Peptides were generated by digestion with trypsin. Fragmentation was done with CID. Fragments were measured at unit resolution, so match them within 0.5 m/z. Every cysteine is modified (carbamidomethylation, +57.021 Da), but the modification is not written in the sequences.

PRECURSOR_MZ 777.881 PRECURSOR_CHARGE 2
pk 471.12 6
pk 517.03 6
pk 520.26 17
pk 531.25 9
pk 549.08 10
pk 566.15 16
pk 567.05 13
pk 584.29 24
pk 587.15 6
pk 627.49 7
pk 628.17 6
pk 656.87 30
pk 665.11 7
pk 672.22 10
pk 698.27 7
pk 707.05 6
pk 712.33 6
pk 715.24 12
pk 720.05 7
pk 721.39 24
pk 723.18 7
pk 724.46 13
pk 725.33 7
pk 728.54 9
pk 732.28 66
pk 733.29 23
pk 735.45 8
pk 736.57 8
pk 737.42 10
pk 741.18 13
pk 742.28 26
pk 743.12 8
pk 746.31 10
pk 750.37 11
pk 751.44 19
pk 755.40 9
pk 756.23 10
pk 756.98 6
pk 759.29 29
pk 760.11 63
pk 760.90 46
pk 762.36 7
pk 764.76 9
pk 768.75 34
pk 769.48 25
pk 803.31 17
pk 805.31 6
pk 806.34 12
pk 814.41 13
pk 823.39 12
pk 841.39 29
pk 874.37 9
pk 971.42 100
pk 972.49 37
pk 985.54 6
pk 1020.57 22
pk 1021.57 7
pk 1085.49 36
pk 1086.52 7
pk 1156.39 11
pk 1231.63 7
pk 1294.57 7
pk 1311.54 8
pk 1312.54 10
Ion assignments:
y4 520.26
y6 +PD 732.28
y7 +A 803.31
y8 +A 874.37
y9 +P 971.42
y10 +N 1085.49
y11 +A 1156.39
y14++ +PST 721.39
b6 584.29
b9 +PAA 823.39
y6-NH3 715.24
y14-H2O++ 712.33
b8-NH3 735.45
b9-H2O 805.31
b9-NH3 806.34
prec-H2O++ 768.75
y6 isotope 733.29
y9 isotope 972.49
y10 isotope 1086.52
Sequence: LPSTANPAAPDMVDR
ID confidence: very high, 99%
Modified residues: none
Theoretical neutral mass: 1553.7508 Da
Matched intensity: 43%
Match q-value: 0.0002
Observed mass: 1553.747 Da